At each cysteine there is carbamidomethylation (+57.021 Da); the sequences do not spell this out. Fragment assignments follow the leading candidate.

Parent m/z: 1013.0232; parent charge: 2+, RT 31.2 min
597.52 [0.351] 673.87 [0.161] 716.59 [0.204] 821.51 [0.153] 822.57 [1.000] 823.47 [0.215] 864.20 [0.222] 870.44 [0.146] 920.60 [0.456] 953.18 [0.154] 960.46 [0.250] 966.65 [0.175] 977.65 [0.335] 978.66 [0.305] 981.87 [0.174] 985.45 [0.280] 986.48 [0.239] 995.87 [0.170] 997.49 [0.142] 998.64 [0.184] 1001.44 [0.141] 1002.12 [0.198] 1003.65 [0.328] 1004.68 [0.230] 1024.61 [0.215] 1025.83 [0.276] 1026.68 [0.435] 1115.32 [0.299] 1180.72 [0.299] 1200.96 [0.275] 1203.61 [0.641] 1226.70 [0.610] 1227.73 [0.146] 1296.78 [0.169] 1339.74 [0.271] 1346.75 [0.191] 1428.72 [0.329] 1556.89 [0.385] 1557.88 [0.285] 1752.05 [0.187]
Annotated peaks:
597.52,y5
822.57,y7
1024.61,y9
1226.70,y11
1339.74,y12
1556.89,y14
864.20,y16^2
1001.44,b10
1203.61,b12
1428.72,b14
1752.05,b17
920.60,y17^2 or y8-NH3
1003.65,prec-H2O^2
823.47,y7 iso1
1227.73,y11 iso1
1557.88,y14 iso1
Proposed sequence: GQIGIGCISDSDPQPLIVR 99%
Modified residues: only the fixed ones
Molecular formula: C86H145N25O29S
Calculated mass: 2024.0361 Da
Precursor mass error: -2.1 ppm
Matched intensity: 51%
Bonds covered: 8 of 18
Neutral mass: 2024.032 Da
Order taken from the database: G1-I3, G4-I5, G6-C7, S9-D10, S11-D12, P13-Q14, P15-I17, V18-R19

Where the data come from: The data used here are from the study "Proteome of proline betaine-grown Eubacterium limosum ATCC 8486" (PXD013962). Derived from Eubacterium limosum. Experimental condition: strain: ATCC 8486; material: cells; medium: defined medium with 50 mM proline betaine; treatment: growth substrate proline betaine. Digested with trypsin. MS used: Orbitrap Fusion. The fragment scans are low resolution (about ±0.5 m/z).